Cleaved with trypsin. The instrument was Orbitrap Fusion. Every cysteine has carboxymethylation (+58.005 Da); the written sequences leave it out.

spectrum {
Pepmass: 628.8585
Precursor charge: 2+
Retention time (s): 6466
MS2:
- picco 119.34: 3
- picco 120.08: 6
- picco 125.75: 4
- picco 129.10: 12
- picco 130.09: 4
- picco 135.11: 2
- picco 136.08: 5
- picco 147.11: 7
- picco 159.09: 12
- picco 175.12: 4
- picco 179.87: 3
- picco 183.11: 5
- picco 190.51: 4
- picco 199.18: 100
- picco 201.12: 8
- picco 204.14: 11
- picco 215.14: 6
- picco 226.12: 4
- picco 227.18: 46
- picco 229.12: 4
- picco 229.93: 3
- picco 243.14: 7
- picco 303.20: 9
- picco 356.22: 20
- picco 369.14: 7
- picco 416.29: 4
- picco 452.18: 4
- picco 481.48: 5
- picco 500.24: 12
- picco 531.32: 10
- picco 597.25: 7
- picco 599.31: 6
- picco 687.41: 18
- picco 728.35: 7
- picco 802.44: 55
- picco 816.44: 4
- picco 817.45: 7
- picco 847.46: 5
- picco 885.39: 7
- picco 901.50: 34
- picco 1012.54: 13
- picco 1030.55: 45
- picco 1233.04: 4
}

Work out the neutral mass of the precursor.
The neutral mass is 1255.702 Da, from (m/z − 1.00728) × 2.

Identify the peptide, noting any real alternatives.
LIEVN[Deamidated]GVDLVGK 99%

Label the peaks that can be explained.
{"y_1": 147.11, "y_2": 204.14, "y_3": 303.20, "y_4": 416.29, "y_5": 531.32, "y_7": 687.41, "y_8": 802.44, "y_9": 901.50, "y_10": 1030.55, "b_2": 227.18, "b_3": 356.22, "y_1-H2O": 129.10, "y_1-NH3": 130.09, "y_10-H2O": 1012.54, "a_2": 199.18, "IE-CO internal": 215.14, "IE internal": 243.14}

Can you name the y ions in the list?
y1, y2, y3, y4, y5, y7, y8, y9 and y10.